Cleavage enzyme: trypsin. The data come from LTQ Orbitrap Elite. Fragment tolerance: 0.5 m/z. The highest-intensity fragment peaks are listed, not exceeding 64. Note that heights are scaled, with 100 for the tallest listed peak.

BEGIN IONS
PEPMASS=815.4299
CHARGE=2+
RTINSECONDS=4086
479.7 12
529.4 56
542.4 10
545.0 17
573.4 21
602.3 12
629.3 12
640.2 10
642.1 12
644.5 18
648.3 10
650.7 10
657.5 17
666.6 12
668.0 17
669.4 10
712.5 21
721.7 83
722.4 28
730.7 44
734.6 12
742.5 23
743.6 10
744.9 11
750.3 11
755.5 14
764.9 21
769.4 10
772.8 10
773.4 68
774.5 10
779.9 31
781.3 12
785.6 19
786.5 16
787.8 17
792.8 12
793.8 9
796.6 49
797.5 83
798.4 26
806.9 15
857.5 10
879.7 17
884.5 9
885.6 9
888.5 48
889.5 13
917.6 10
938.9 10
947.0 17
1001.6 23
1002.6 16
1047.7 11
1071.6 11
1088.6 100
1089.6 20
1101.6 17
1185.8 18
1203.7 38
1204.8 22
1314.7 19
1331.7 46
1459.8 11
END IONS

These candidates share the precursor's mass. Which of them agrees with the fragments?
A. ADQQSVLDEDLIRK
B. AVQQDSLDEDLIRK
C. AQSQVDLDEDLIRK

AVQQDSLDEDLIRK, choice B.

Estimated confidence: 99%
Peak labels: 529.4 -> y(4) | 644.5 -> y(5) | 773.4 -> y(6) | 888.5 -> y(7) | 1001.6 -> y(8) | 1088.6 -> y(9) | 545.0 -> y(9) 2+ | 1203.7 -> y(10) | 1331.7 -> y(11) | 666.6 -> y(11) 2+ | 1459.8 -> y(12) | 730.7 -> y(12) 2+ | 779.9 -> y(13) 2+ | 542.4 -> b(5) | 629.3 -> b(6) | 742.5 -> b(7) | 857.5 -> b(8) | 1101.6 -> b(10) | 755.5 -> y(6)-H2O | 1071.6 -> y(9)-NH3 | 1314.7 -> y(11)-NH3 | 743.6 -> b(7) 13C | 774.5 -> y(6) 13C | 889.5 -> y(7) 13C | 1002.6 -> y(8) 13C | 1089.6 -> y(9) 13C | 1204.8 -> y(10) 13C